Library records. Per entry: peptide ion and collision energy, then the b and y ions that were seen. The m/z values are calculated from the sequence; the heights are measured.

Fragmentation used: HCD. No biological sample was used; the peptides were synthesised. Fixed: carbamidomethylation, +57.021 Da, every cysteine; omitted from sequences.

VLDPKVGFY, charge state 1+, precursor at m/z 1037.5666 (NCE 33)
- (182.081, 1) <y1>
- (213.160, 2) <b2>
- (328.187, 8) <b3>
- (329.150, 6) <y2>
- (386.171, 2) <y3>
- (425.239, 3) <b4>
- (485.239, 7) <y4>
- (553.334, 10) <b5>
- (613.334, 9) <y5>
- (652.403, 35) <b6>
- (709.424, 10) <b7>
- (710.387, 100) <y6>
- (825.414, 2) <y7>
- (856.493, 7) <b8>
- (938.498, 1) <y8>

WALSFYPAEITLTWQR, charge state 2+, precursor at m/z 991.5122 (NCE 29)
- (175.119, 11) <y1>
- (258.124, 27) <b2>
- (303.178, 3) <y2>
- (371.208, 10) <b3>
- (458.240, 4) <b4>
- (489.257, 6) <y3>
- (590.305, 6) <y4>
- (605.308, 4) <b5>
- (607.830, 7) <y10++>
- (689.362, 7) <y11++>
- (703.389, 3) <y5>
- (768.372, 6) <b6>
- (804.436, 10) <y6>
- (917.520, 8) <y7>
- (1046.563, 6) <y8>
- (1117.600, 6) <y9>
- (1214.653, 100) <y10>
- (1377.716, 26) <y11>
- (1524.785, 11) <y12>
- (1611.817, 12) <y13>
- (1724.901, 3) <y14>

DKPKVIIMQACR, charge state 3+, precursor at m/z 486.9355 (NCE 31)
- (175.119, 13) <y1>
- (203.597, 1) <y3++>
- (244.129, 12) <b2>
- (267.626, 2) <y4++>
- (284.676, 2) <b5++>
- (333.147, 9) <y5++>
- (335.150, 11) <y2>
- (341.218, 9) <b6++>
- (389.689, 1) <y6++>
- (397.760, 5) <b7++>
- (406.187, 57) <y3>
- (463.281, 1) <b8++>
- (469.277, 4) <b4>
- (534.245, 93) <y4>
- (559.812, 7) <y9++>
- (562.828, 1) <b10++>
- (568.345, 9) <b5>
- (608.339, 29) <y10++>
- (665.286, 100) <y5>
- (681.429, 26) <b6>
- (778.370, 34) <y6>
- (794.513, 16) <b7>
- (891.454, 16) <y7>
- (925.554, 5) <b8>
- (990.522, 17) <y8>
- (1053.613, 1) <b9>
- (1118.617, 1) <y9>

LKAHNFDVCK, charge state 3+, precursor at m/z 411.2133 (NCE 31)
- (147.113, 87) <y1>
- (225.645, 9) <b4++>
- (282.666, 13) <b5++>
- (307.143, 86) <y2>
- (406.212, 57) <y3>
- (413.714, 27) <b7++>
- (460.208, 58) <y7++>
- (463.248, 10) <b8++>
- (495.727, 58) <y8++>
- (521.239, 40) <y4>
- (543.263, 8) <b9++>
- (559.774, 100) <y9++>
- (668.307, 33) <y5>
- (782.350, 42) <y6>
- (990.446, 13) <y8>

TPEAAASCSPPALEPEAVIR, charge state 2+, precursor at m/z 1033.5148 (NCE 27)
- (175.119, 6) <y1>
- (199.108, 6) <b2>
- (288.203, 6) <y2>
- (328.150, 9) <b3>
- (387.271, 3) <y3>
- (399.187, 16) <b4>
- (458.309, 6) <y4>
- (470.225, 26) <b5>
- (541.262, 28) <b6>
- (596.340, 16) <y11++>
- (628.294, 10) <b7>
- (684.404, 46) <y6>
- (788.324, 9) <b8>
- (813.446, 18) <y7>
- (834.425, 1) <y16++>
- (869.943, 2) <y17++>
- (875.356, 26) <b9>
- (926.531, 8) <y8>
- (934.465, 1) <y18++>
- (972.409, 3) <b10>
- (982.991, 6) <y19++>
- (997.568, 2) <y9>
- (1094.620, 16) <y10>
- (1140.499, 3) <b12>
- (1191.673, 100) <y11>
- (1253.583, 5) <b13>
- (1278.705, 36) <y12>
- (1382.626, 11) <b14>
- (1438.736, 24) <y13>
- (1525.768, 38) <y14>
- (1596.805, 22) <y15>
- (1667.842, 9) <y16>
- (1738.879, 2) <y17>

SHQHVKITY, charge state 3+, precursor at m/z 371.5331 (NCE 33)
- (182.081, 82) <y1>
- (225.098, 100) <b2>
- (245.611, 13) <b4++>
- (283.129, 20) <y2>
- (295.146, 5) <b5++>
- (353.157, 51) <b3>
- (359.193, 25) <b6++>
- (396.213, 3) <y3>
- (415.735, 8) <b7++>
- (466.259, 3) <b8++>
- (490.216, 61) <b4>
- (524.308, 8) <y4>
- (589.284, 37) <b5>
- (623.376, 3) <y5>
- (717.379, 5) <b6>